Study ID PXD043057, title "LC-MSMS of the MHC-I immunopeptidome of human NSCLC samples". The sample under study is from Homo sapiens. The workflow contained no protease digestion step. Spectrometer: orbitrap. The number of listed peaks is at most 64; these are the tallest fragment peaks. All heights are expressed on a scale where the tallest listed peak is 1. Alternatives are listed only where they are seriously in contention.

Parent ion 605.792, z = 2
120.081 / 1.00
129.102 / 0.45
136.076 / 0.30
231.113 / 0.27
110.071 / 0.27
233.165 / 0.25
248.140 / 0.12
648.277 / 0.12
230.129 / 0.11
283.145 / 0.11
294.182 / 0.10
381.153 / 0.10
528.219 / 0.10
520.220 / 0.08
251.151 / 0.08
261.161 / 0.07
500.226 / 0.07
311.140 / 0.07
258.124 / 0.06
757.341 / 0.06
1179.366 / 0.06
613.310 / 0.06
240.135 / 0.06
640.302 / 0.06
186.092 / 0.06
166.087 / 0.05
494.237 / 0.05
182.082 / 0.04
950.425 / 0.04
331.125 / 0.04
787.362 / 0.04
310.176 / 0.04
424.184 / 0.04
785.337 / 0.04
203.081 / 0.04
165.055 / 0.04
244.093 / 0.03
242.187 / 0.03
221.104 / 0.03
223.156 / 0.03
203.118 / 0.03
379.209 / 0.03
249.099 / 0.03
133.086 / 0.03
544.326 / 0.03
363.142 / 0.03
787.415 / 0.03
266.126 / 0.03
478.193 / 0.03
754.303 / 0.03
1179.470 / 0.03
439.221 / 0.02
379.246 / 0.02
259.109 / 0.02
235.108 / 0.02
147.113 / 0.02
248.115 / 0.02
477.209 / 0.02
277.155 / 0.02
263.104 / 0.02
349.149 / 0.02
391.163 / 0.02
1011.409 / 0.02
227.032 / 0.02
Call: LFYFSNEKY (confidence 99%)
Modified residues: none | Formula: C60H79N11O16 | Matched intensity: 37% | Cleavages seen: 6 of 8 | Species: Homo sapiens
Fragment ions: 182.082: y1, 310.176: y2, 439.221: y3, 640.302: y5, 787.362: y6, 950.425: y7, 261.161: b2, 233.165: a2, 331.125: int. SNE, 349.149: int. FSN, 478.193: int. FSNE, 120.081: immonium F, 136.076: immonium Y